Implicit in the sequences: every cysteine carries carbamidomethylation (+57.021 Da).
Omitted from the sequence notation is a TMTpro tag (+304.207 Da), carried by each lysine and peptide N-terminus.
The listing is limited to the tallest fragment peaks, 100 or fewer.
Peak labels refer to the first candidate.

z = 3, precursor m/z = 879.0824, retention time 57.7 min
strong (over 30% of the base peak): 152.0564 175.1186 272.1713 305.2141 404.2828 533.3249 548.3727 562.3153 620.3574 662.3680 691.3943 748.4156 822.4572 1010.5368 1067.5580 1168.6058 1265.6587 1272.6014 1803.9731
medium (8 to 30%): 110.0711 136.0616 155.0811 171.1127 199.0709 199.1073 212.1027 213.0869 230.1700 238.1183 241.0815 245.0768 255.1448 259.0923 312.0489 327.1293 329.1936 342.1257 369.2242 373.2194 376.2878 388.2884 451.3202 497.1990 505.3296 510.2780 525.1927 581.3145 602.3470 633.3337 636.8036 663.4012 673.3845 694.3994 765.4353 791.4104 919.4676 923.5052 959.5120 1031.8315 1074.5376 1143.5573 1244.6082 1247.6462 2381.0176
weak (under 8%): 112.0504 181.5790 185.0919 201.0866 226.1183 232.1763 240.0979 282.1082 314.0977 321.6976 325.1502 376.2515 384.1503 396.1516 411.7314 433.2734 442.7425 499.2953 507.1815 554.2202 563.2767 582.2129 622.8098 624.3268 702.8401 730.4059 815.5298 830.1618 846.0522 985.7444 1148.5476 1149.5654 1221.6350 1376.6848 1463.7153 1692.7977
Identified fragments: 175.1186 y1+, 272.1713 y2+, 373.2194 y3+, 510.2780 y4+, 581.3145 y5+, 694.3994 y6+, 765.4353 y7+, 822.4572 y8+, 411.7314 y8++, 923.5052 y9+, 1010.5368 y10+, 1067.5580 y11+, 1168.6058 y12+, 1265.6587 y13+, 633.3337 y13++, 404.2828 b1+, 533.3249 b2+, 620.3574 b3+, 691.3943 b4+, 748.4156 b5+, 959.5120 b8+, 1074.5376 b9+, 255.1448 y2-NH3+, 1247.6462 y13-H2O+, 624.3268 y13-H2O++, 1376.6848 y14-H2O+, 1463.7153 y15-H3PO4+, 1692.7977 y18-H3PO4+, 602.3470 b3-H2O+, 673.3845 b4-H2O+, 730.4059 b5-H2O+, 1143.5573 b10-H3PO4+, 1272.6014 b11-H3PO4+, 376.2878 a1+, 505.3296 a2+, 663.4012 a4+, 155.0811 GP internal, 171.1127 PT-CO internal, 199.1073 PT internal, 212.1027 GPG internal, 226.1183 AGP internal, 327.1293 PGGD internal, 110.0711 Imm-H, 305.2141 whole tag
Ranking:
1. VESAGPGGDS(ph)EPTGSTGALAHTPR 0.99
PTMs: phosphorylation on S10
Molecular formula: C100[13C]7H173N30[15N]2O43P
Calculated mass: 2634.2247 Da
Mass error: +0.2 ppm
Share of listed intensity explained: 63%
Bonds covered: 20 of 23
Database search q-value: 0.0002
Protein's organism: Mus musculus
Order not shown by the fragments: P6-G8, S10-E11

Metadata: This sample is of Mus musculus origin. The sample: material: chondrocytes; extract: phosphopeptide enriched (Fe-NTA); fraction: 09. Cleaved with trypsin. The measurements were made on Orbitrap Fusion Lumos.